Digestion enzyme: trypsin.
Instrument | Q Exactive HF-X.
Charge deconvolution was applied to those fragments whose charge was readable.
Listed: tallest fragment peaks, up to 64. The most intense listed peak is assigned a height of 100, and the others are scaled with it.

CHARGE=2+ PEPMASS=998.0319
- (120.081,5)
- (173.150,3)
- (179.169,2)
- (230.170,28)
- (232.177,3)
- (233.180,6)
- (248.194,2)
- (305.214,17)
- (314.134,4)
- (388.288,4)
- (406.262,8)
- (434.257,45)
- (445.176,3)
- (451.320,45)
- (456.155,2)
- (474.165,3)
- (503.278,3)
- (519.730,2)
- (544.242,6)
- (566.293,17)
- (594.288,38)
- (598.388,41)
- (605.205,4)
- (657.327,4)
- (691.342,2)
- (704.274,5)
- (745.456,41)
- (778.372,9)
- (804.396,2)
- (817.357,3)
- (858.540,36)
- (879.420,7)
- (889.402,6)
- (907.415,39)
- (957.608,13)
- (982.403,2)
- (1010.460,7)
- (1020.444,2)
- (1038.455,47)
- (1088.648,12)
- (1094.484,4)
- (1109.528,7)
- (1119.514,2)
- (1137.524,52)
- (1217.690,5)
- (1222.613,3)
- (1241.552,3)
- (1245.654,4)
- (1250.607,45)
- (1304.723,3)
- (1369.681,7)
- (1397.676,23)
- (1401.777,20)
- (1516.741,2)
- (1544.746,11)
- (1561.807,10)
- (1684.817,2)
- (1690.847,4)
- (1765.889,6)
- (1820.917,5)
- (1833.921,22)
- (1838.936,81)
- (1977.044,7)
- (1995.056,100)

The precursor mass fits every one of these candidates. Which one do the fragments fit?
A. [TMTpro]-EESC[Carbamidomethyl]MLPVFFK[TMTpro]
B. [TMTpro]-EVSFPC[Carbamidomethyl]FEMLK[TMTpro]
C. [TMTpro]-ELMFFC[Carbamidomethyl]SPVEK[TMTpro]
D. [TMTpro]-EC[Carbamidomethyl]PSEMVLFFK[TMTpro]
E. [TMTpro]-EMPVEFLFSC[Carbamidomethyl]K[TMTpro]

D, sequence [TMTpro]-EC[Carbamidomethyl]PSEMVLFFK[TMTpro].

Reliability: confident, 99%
Peak identities: [(451.320, "y(1) +K[TMTpro]"), (598.388, "y(2) +F"), (745.456, "y(3) +F"), (858.540, "y(4) +L"), (957.608, "y(5) +V"), (1088.648, "y(6) +M"), (1217.690, "y(7) +E"), (1304.723, "y(8) +S"), (1401.777, "y(9) +P"), (1561.807, "y(10) +C[Carbamidomethyl]"), (434.257, "b(1) +[TMTpro]-E"), (594.288, "b(2) +C[Carbamidomethyl]"), (691.342, "b(3) +P"), (778.372, "b(4) +S"), (907.415, "b(5) +E"), (1038.455, "b(6) +M"), (1137.524, "b(7) +V"), (1250.607, "b(8) +L"), (1397.676, "b(9) +F"), (1544.746, "b(10) +F"), (889.402, "b(5)-H2O"), (1020.444, "b(6)-H2O"), (1119.514, "b(7)-H2O"), (406.262, "a(1)"), (566.293, "a(2)"), (879.420, "a(5)"), (1010.460, "a(6)"), (1109.528, "a(7)"), (1222.613, "a(8)"), (1369.681, "a(9)"), (1516.741, "a(10)"), (1995.056, "precursor"), (314.134, "PSE internal"), (445.176, "PSEM internal"), (474.165, "C[Carbamidomethyl]PSE internal"), (544.242, "PSEMV internal"), (657.327, "PSEMVL internal"), (120.081, "imm. F"), (305.214, "cleaved tag")]